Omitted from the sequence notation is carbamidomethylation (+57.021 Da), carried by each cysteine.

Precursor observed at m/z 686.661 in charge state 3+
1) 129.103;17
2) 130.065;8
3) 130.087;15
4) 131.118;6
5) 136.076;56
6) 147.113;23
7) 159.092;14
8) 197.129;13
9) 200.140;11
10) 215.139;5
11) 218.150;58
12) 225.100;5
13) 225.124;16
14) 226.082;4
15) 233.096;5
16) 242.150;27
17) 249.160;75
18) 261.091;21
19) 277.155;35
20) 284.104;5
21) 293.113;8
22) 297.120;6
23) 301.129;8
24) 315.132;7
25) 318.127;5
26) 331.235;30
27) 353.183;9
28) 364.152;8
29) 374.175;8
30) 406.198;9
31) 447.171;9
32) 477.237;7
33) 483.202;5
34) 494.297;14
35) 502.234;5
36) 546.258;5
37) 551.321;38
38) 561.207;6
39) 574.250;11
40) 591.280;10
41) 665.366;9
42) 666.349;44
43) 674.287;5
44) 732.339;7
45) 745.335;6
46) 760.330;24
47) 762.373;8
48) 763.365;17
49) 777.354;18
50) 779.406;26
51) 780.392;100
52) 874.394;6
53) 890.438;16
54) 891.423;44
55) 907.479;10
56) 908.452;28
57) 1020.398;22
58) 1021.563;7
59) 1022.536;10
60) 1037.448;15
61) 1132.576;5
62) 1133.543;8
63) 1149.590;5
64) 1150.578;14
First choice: LYEANWMELQNN[+0.9840]GYIAK [0.90] / LYEANWMELQN[+0.9840]NGYIAK [0.05]
Positional isomers that this scan does not fully resolve.
Molecular formula: C93H136N22O29S; Calculated mass: 2056.9564 Da; Matched intensity: 79%; Bonds covered: 15 of 16; From protein: General transcription and DNA repair factor IIH helicase/translocase subunit XPB (ERCC3, P19447); Protein positions: 488-504; Organism: Homo sapiens; Order not fixed by the main ion series: L1-Y2
Fragment annotation (first sequence):
147.113  y1
218.150  y2
331.235  y3
494.297  y4
551.321  y5
666.349  y6
780.392  y7
908.452  y8
1150.578  y10
891.423  y15(2+)
277.155  b2
406.198  b3
477.237  b4
591.280  b5
777.354  b6
1037.448  b8
129.103  y1-18
130.087  y1-17
200.140  y2-18
763.365  y7-17
1132.576  y10-18
1133.543  y10-17
574.250  b5-17
760.330  b6-17
249.160  a2
233.096  ME-28 internal
242.150  LQ internal
261.091  ME internal
293.113  YE internal
297.120  EAN-18 internal
301.129  NW internal
315.132  EAN internal
318.127  WM internal
364.152  YEA internal
374.175  MEL internal
447.171  WME internal
502.234  MELQ internal
136.076  imm Y
159.092  imm W

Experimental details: Biological source: Homo sapiens. Cleaved with trypsin. Note that fragmentation was by HCD.